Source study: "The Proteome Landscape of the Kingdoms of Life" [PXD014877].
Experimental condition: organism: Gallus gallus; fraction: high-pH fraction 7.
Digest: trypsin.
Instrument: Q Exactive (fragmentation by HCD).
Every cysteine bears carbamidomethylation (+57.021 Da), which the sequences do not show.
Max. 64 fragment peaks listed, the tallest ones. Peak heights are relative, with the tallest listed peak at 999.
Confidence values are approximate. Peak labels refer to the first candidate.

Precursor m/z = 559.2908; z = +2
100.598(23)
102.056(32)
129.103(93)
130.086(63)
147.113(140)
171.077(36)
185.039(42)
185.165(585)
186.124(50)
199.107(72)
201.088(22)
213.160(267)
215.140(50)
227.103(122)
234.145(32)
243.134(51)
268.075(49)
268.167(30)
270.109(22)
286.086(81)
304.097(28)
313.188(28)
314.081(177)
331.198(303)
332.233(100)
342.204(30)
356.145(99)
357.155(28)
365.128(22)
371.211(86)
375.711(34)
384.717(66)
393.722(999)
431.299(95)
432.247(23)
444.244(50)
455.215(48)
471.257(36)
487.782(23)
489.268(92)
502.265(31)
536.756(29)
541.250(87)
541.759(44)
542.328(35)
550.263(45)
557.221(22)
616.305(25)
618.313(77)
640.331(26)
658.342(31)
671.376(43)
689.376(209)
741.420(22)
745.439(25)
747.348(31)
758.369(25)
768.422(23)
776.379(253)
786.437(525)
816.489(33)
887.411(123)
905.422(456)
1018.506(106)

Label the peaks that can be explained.
  147.113 y1 +K
  234.145 y2 +S
  331.198 y3 +P
  432.247 y4 +T
  489.268 y5 +G
  618.313 y6 +E
  776.379 y8 +SA
  905.422 y9 +E
  1018.506 y10 +L
  213.160 b2 +VL
  342.204 b3 +E
  129.103 y1-18
  130.086 y1-17
  313.188 y3-18
  471.257 y5-18
  758.369 y8-18
  887.411 y9-18
  185.165 a2
  199.107 internal TP
  201.088 internal AE
  215.140 internal LE-28
  243.134 internal LE
  102.056 Imm-E

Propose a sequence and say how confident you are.
#1 VLESAEGTPSK, probability 0.99

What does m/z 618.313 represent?
The annotation at m/z 618.313 is y6, which stands for the last 6 residues (EGTPSK), charge 1+.

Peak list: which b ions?
b2 and b3.

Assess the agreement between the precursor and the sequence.
Calculated m/z 559.2904 implies an error of +0.7 ppm.

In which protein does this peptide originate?
Synemin (Q90662, Gallus gallus), residues 771 to 781; number of other genes with the same peptide: 1.